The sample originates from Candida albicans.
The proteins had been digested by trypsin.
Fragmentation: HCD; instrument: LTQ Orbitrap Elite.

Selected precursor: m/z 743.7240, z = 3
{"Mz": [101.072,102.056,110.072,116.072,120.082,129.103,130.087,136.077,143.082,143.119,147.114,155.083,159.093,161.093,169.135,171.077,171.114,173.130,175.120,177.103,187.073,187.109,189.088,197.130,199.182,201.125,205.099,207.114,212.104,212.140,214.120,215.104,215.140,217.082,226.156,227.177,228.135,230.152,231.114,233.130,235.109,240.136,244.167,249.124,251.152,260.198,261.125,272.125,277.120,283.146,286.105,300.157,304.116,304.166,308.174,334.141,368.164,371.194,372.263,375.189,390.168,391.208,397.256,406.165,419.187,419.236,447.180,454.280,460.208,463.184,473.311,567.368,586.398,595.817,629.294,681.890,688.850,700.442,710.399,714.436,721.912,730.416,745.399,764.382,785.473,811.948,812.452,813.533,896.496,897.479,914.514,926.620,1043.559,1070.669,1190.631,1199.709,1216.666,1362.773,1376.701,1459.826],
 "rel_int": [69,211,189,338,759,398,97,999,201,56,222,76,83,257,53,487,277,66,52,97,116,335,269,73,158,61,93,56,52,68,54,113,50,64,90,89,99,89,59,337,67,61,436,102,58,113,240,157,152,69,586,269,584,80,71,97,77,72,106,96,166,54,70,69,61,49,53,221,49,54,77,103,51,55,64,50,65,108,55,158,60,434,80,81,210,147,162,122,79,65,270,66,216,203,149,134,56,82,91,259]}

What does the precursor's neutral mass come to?
2228.150 Da, obtained as 3 × (m/z − 1.00728).

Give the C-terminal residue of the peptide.
Lysine, written K.

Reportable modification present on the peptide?
No.

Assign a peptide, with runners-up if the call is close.
STDVGFYPYEGSIINLTKPK - 0.99

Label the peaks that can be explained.
* 102.056 = immonium E
* 120.082 = immonium F
* 129.103 = y1-18
* 130.087 = y1-17
* 136.077 = immonium Y
* 147.114 = y1
* 161.093 = a2
* 171.077 = b2-18
* 173.130 = internal-SI-28
* 177.103 = internal-GF-28
* 187.073 = internal-EG
* 187.109 = internal-DV-28
* 189.088 = b2
* 197.130 = internal-LT-18
* 199.182 = internal-II-28
* 201.125 = internal-SI
* 205.099 = internal-GF
* 212.140 = internal-TK-18
* 215.104 = internal-DV
* 215.140 = internal-LT
* 217.082 = internal-TD
* 226.156 = y2-18
* 227.177 = internal-II
* 228.135 = internal-IN
* 230.152 = internal-TK
* 233.130 = internal-YP-28
* 244.167 = y2
* 261.125 = internal-YP
* 272.125 = internal-DVG
* 286.105 = b3-18
* 304.116 = b3
* 304.166 = internal-VGF
* 368.164 = internal-GFY
* 372.263 = y3
* 390.168 = internal-PYE
* 460.208 = b5
* 473.311 = y4
* 586.398 = y5
* 681.890 = y12^2
* 700.442 = y6
* 730.416 = y13^2
* 811.948 = y14^2
* 812.452 = y14^2 isotope
* 813.533 = y7
* 1070.669 = y10
* 1199.709 = y11
* 1362.773 = y12
* 1459.826 = y13

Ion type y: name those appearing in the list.
y1, y2, y3, y4, y5, y6, y7, y10, y11, y12, y13 and y14.

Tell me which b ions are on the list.
b2, b3 and b5.

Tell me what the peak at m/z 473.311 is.
Assignment for m/z 473.311: y4, i.e. the last 4 residues (TKPK), charge 1+.